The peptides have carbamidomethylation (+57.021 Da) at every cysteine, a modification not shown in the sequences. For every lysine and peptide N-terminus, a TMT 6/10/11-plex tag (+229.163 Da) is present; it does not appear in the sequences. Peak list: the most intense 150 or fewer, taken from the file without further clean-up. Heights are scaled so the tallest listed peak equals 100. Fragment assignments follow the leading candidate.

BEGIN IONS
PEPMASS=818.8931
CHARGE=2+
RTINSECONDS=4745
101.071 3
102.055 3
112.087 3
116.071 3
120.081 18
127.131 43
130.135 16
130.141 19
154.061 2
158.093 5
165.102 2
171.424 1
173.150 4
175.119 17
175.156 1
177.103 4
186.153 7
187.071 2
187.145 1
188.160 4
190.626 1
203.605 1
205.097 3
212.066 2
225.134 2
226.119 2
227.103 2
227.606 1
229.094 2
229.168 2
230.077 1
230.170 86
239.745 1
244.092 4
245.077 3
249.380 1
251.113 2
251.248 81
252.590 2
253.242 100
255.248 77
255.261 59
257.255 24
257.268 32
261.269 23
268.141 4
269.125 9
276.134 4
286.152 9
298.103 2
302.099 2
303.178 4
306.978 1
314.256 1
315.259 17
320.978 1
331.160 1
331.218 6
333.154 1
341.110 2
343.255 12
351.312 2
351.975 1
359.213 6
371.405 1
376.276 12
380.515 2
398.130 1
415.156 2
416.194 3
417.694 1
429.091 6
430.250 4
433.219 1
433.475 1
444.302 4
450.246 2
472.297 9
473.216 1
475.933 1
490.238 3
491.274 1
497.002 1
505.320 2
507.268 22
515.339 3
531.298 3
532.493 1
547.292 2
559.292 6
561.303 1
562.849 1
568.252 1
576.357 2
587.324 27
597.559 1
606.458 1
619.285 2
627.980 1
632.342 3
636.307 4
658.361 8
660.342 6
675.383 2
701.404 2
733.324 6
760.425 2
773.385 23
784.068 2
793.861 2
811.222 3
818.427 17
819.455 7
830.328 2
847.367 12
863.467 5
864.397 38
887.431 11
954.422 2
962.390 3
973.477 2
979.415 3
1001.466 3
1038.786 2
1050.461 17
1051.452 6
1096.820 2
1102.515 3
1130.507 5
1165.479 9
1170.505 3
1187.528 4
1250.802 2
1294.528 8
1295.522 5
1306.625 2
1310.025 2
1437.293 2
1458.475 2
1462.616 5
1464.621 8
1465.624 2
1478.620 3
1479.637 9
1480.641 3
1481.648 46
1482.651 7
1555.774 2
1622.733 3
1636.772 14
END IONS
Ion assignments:
Imm-Q: 101.071
Imm-E: 102.055
Imm-R-NH3: 112.087
Imm-F: 120.081
reporter ion: 127.131
reporter ion: 130.135
reporter ion: 130.141
y1-NH3: 158.093
y1: 175.119
intact tag: 230.170
y2-NH3: 286.152
int. DAD: 302.099
y2: 303.178
a1: 315.259
int. GFQ: 333.154
b1: 343.255
int. ADNN: 415.156
y3-NH3: 433.219
a2: 444.302
y3: 450.246
b2: 472.297
y4-NH3: 490.238
y4: 507.268
b3: 587.324
y5-NH3: 619.285
y5: 636.307
b4: 658.361
y6-NH3: 733.324
b5: 773.385
y7-NH3: 847.367
y7: 864.397
b6: 887.431
y8-NH3: 962.390
a7: 973.477
y8: 979.415
b7: 1001.466
y9: 1050.461
a8: 1102.515
b8: 1130.507
y10: 1165.479
b9-NH3: 1170.505
b9: 1187.528
y11: 1294.528
y11 iso1: 1295.522
prec: 1636.772
Candidate sequences:
  IEDADNNEGFQR (0.99)
Mods: only the fixed ones
Molecular formula: C65[13C]4H106N19[15N]O26
Calculated mass: 1635.7692 Da
Matched intensity: 41%
Bonds covered: 11 of 11
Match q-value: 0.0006
Protein's organism: Cyprinodon variegatus
Measured neutral mass: 1635.772 Da
Order not shown by the fragments: none

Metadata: Sample origin: Cyprinodon variegatus. The sample: run type: fraction series; material: liver; sex: male; TMT mix: 5 ethinyl estradiol 100 ng/L pools and 5 solvent control (DMSO) pools; time: 7 days exposure. Protein digestion was performed with trypsin. Instrument for these spectra: LTQ Orbitrap Elite.